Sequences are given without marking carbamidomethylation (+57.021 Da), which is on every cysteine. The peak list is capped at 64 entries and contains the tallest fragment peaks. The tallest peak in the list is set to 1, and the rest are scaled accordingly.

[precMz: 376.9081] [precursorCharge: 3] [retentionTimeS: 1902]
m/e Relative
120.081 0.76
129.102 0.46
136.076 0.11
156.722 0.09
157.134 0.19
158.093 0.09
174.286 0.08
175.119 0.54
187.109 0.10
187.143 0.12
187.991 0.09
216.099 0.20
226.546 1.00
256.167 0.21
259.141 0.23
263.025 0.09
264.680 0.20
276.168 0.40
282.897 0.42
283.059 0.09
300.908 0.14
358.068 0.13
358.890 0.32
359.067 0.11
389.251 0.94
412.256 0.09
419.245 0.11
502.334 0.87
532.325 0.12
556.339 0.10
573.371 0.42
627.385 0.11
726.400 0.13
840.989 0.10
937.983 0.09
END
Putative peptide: VKSQLAILTR (98%)
Modified residues: none | Precursor mass error: -0.2 ppm | Explained intensity: 42% | Bond coverage: 5 of 9 | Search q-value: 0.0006 | Neutral mass: 1127.702 Da
Labelled peaks:
158.093 → y1-17
175.119 → y1
216.099 → int. SQ
259.141 → y2-17
276.168 → y2
389.251 → y3
502.334 → y4
556.339 → b5
573.371 → y5
627.385 → b6

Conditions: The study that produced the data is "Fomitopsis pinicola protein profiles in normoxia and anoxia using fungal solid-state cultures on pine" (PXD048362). The material is from Fomitopsis pinicola. Digested with trypsin. Instrument | Orbitrap Exploris 480.